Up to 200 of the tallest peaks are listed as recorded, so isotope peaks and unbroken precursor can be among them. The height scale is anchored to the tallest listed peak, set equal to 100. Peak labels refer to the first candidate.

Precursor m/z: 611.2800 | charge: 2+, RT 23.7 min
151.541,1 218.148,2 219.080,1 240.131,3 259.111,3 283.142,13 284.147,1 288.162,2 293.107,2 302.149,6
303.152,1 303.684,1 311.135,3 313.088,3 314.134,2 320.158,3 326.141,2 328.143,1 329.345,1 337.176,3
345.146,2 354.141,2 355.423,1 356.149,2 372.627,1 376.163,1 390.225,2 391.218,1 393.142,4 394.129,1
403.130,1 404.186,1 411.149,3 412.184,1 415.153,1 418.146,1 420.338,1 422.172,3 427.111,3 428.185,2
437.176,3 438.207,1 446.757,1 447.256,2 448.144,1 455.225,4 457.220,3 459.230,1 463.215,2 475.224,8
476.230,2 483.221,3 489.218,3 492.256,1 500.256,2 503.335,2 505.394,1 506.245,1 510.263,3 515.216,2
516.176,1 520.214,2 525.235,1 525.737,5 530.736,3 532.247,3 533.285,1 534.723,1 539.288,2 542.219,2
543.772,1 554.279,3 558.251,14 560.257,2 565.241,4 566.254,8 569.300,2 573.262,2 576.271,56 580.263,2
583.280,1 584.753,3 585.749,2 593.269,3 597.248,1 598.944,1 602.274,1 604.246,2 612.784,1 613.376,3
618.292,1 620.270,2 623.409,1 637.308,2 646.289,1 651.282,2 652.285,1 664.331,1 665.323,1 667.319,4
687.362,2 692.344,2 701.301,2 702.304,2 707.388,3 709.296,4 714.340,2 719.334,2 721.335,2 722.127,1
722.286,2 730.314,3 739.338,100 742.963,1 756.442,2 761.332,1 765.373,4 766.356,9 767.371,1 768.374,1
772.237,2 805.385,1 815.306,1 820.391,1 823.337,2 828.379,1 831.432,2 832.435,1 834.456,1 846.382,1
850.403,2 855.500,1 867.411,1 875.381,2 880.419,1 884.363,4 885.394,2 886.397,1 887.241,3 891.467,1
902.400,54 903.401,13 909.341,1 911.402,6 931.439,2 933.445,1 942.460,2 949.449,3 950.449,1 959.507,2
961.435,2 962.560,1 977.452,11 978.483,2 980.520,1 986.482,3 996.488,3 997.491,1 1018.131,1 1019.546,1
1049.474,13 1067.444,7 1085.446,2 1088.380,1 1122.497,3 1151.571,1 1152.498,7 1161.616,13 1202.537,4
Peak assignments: 404.186 -> y3; 475.224 -> y4; 576.271 -> y5; 739.338 -> y6; 902.400 -> y7; 1049.474 -> y8; 525.235 -> y8^2; 320.158 -> b3; 483.221 -> b4; 646.289 -> b5; 457.220 -> y4-H2O; 558.251 -> y5-H2O; 721.335 -> y6-H2O; 302.149 -> b3-H2O; 455.225 -> a4; 618.292 -> a5; 602.274 -> parent-H2O^2; 283.142 -> int FY-CO; 311.135 -> int FY; 412.184 -> int TFY; 284.147 -> int FY-CO isotope; 303.152 -> b3-H2O isotope; 476.230 -> y4 isotope; 903.401 -> y7 isotope
Top candidate: ATFYYTANDR
Estimated probability: 0.99
Other contenders: none found
PTMs: none | Error: -0.6 ppm | Share of listed intensity explained: 50% | Backbone bonds with an ion: 6 of 9 | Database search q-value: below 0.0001 | Measured neutral mass: 1220.545 Da | Order not fixed by the main ion series: A1-T2, N8-R10

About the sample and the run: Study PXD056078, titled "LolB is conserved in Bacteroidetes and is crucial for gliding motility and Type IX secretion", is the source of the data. Source species: Flavobacterium johnsoniae. Digest: trypsin. The instrument was timsTOF Pro.